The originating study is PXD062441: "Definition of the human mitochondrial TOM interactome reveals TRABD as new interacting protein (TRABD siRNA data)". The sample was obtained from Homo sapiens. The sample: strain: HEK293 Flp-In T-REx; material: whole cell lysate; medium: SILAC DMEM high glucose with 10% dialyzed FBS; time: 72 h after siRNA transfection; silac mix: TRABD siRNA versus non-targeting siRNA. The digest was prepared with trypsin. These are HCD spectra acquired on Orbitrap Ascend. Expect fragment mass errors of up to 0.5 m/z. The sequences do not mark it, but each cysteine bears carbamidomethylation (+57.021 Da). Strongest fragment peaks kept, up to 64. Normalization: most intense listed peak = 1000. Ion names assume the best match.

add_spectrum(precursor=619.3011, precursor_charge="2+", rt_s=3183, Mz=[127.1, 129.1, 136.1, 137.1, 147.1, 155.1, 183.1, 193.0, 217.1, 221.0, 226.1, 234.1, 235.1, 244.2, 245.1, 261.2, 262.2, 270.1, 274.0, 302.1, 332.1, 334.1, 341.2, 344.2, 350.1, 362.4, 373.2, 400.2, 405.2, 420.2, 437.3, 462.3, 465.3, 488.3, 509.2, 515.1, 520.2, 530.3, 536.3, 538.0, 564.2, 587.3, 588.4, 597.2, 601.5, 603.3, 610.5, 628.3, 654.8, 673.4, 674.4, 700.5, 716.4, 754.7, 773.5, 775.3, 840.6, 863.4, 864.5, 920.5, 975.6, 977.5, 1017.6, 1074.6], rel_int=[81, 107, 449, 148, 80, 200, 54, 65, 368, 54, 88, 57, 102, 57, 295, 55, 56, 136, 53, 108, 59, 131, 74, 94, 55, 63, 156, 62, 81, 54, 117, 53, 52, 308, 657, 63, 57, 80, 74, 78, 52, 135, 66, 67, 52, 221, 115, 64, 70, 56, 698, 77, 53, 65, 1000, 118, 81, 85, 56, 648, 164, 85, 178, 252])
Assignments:
- y7, 773.5
- y6, 674.4
- y9^2, 509.2
- y8, 920.5
- y4, 488.3
- y10, 1074.6
- y5, 603.3
- y1, 155.1
- y9, 1017.6
- y2, 270.1
- a4, 437.3
- parent-H2O^2, 610.5
- y5^2, 302.1
- y10^2, 538.0
- a5, 536.3
- y3, 341.2
- a2, 193.0
- b2, 221.0
- b4, 465.3
- b5, 564.2
Assignment: YGPFVADFADK(+8) [secure, 99%]
Molecular formula: C53[13C]6H80N10[15N]2O17
Monoisotopic mass: 1236.5906 Da
Precursor error: -2.4 ppm
Intensity explained: 54%
Cleavages seen: 10 of 10
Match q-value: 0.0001
Source protein: ATP synthase peripheral stalk subunit b, mitochondrial (ATP5PB, P24539)
Position in protein: 116-126
Taxon: Homo sapiens